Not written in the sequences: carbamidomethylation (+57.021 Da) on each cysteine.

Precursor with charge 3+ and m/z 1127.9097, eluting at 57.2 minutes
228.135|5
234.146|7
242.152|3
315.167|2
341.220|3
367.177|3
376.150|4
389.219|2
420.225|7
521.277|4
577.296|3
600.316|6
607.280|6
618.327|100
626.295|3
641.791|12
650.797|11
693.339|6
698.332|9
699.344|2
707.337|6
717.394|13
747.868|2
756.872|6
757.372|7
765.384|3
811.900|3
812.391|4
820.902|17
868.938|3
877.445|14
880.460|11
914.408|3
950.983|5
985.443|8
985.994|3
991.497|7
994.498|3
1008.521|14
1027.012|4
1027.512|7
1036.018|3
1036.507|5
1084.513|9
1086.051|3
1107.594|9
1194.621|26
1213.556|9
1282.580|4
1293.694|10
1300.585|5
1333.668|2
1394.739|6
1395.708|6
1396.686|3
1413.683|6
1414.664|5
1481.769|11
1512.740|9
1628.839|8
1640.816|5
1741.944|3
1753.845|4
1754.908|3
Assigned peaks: y2 +SK = 234.146 | y3 +W = 420.225 | y4 +T = 521.277 | y5 +P = 618.327 | y6 +V = 717.394 | y7 +Y = 880.460 | y8 +Q = 1008.521 | y9 +V = 1107.594 | y10 +S = 1194.621 | y11 +V = 1293.694 | y12 +T = 1394.739 | y13 +S = 1481.769 | y14 +F = 1628.839 | y15 +L = 1741.944 | b3 +PYD = 376.150 | b5 +IH = 626.295 | b8 +SSN = 914.408 | b9 +A = 985.443 | b10 +V = 1084.513 | b11 +E = 1213.556 | b11 2+ = 607.280 | b12 +S = 1300.585 | b12 2+ = 650.797 | b13 +L = 1413.683 | b13 2+ = 707.337 | b14 +V = 1512.740 | b14 2+ = 756.872 | b15 +Q = 1640.816 | b15 2+ = 820.902 | b16 2+ +L = 877.445 | b17 2+ +F = 950.983 | b18 2+ +S = 994.498 | y5-H2O = 600.316 | y8-NH3 = 991.497 | b12-H2O = 1282.580 | b12-H2O 2+ = 641.791 | b13-H2O 2+ = 698.332 | b14-H2O 2+ = 747.868 | b15-H2O 2+ = 811.900 | b15-NH3 2+ = 812.391 | b16-NH3 2+ = 868.938 | b18-NH3 2+ = 985.994 | b19-H2O 2+ = 1036.018 | b19-NH3 2+ = 1036.507 | b20-NH3 2+ = 1086.051 | int. VQ = 228.135 | int. QL = 242.152 | int. SVQ = 315.167 | int. LVQ = 341.220 | int. QLF = 389.219 | b14 2+ iso1 = 757.372
First choice: PYDIHSSNAVESLVQLFSTVSVQYVPTWSK
Estimated probability: 99%
PTMs: none; Calculated monoisotopic mass: 3380.6929 Da; Share of listed intensity explained: 90%; Protein: Serine/threonine-protein kinase 32C (STK32C, Q86UX6); Protein's organism: Homo sapiens; Measured neutral mass: 3380.707 Da

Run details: Sample origin: Homo sapiens. Protein cleavage by trypsin. Acquired with HCD fragmentation.